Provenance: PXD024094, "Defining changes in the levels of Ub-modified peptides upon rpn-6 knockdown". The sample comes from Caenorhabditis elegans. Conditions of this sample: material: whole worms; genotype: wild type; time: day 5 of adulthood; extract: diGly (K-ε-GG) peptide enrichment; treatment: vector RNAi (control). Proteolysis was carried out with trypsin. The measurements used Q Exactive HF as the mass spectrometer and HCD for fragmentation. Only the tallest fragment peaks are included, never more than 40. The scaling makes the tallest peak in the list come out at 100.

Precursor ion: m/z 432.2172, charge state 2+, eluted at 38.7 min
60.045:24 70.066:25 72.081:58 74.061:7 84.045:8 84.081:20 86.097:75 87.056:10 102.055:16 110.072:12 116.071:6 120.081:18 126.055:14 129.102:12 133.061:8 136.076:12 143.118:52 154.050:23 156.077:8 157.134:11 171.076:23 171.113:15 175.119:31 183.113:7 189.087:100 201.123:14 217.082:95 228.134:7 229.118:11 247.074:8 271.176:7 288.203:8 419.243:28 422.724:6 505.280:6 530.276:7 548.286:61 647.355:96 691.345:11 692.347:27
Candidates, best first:
  SEVEMLR (confident, 99%)
Mods: none
Explained intensity: 65%
Cleavages seen: 5 of 6
Source protein: Intermediate filament protein ifb-1 (ifb-1, Q19289)
Position in protein: 196-202
Organism: Caenorhabditis elegans
Precursor neutral mass: 862.420 Da
Residues whose order the peaks leave open: S1-E2
Assignments: y1 = 175.119, y2 = 288.203, y3 = 419.243, y4 = 548.286, y5 = 647.355, b2 = 217.082, y2-NH3 = 271.176, y4-H2O = 530.276, a1 = 60.045, a2 = 189.087, int EV-CO = 201.123, int EV = 229.118, immonium V = 72.081, immonium E-H2O = 84.045, immonium L/I = 86.097, immonium E = 102.055